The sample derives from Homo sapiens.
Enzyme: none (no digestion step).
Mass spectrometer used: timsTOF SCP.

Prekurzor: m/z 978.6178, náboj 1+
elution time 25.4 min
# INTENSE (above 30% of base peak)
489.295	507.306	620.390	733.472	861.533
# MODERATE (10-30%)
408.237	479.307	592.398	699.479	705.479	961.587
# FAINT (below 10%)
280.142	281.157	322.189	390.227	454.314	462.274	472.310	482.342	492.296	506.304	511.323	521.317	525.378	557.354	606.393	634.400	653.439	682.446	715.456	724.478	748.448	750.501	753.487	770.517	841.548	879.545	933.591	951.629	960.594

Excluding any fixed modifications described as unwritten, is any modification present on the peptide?
No, none.

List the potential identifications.
HAAKVILQV
Match probability: 0.99
Competing matches: none

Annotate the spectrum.
620.390 → b6
733.472 → b7
507.306 → b5
489.295 → b5-H2O
861.533 → b8
408.237 → b4
592.398 → a6
699.479 → y6
479.307 → a5
705.479 → a7
961.587 → precursor-NH3
280.142 → b3
390.227 → b4-H2O
770.517 → y7
841.548 → y8
960.594 → precursor-H2O
753.487 → y7-NH3
682.446 → y6-NH3
472.310 → y4

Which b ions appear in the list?
b3, b4, b5, b6, b7 and b8.